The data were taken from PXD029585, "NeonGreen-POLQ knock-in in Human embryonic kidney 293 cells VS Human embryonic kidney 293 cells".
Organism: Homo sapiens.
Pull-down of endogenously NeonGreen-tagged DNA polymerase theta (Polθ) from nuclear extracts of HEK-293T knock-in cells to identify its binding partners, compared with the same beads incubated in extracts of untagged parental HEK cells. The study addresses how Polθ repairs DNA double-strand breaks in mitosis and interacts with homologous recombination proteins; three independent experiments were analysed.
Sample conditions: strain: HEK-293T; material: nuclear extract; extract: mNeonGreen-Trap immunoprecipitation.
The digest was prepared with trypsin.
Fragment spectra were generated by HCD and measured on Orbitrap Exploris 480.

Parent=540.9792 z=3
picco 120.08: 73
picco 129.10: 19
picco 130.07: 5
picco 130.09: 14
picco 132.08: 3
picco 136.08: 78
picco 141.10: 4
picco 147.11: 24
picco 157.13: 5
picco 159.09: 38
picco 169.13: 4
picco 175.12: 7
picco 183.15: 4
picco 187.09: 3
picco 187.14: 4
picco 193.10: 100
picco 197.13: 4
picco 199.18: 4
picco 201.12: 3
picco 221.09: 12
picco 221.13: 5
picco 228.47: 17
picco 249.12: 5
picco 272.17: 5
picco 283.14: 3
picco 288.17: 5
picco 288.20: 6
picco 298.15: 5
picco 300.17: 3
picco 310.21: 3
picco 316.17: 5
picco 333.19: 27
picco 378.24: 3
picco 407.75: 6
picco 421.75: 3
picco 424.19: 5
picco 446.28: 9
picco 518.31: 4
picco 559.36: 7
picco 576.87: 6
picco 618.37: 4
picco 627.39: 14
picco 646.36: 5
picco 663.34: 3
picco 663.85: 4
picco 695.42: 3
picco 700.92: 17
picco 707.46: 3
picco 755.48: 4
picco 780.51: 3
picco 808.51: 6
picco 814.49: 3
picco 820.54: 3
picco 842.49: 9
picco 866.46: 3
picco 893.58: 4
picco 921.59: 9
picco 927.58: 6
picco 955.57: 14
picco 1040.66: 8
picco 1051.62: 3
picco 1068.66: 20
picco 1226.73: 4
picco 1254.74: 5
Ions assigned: 193.10 is a2; 136.08 is imm Y; 120.08 is imm F; 159.09 is imm W; 333.19 is y2; 147.11 is y1; 129.10 is y1-H2O; 700.92 is y11^2; 130.09 is y1-NH3; 627.39 is y10^2; 221.09 is b2; 446.28 is y3; 559.36 is y4; 576.87 is y9^2; 316.17 is y2-NH3; 272.17 is internal LW-CO; 221.13 is internal FT-CO; 249.12 is internal FT; 197.13 is internal PV; 518.31 is internal FTLR; 755.48 is y6; 169.13 is internal PV-CO; 300.17 is internal LW; 310.21 is internal PVI; 866.46 is b7; 378.24 is y6^2
Proposed peptides:
* GYFTLRQPVILWK | 99%
Theoretical neutral mass: 1619.9188 Da | Explained intensity: 70% | Backbone bonds with an ion: 8 of 12 | Protein: General transcription factor 3C polypeptide 4 (GTF3C4, Q9UKN8) | Observed mass: 1619.916 Da | Stretches of unproven order: G1-Y2, L5-Q7, P8-V9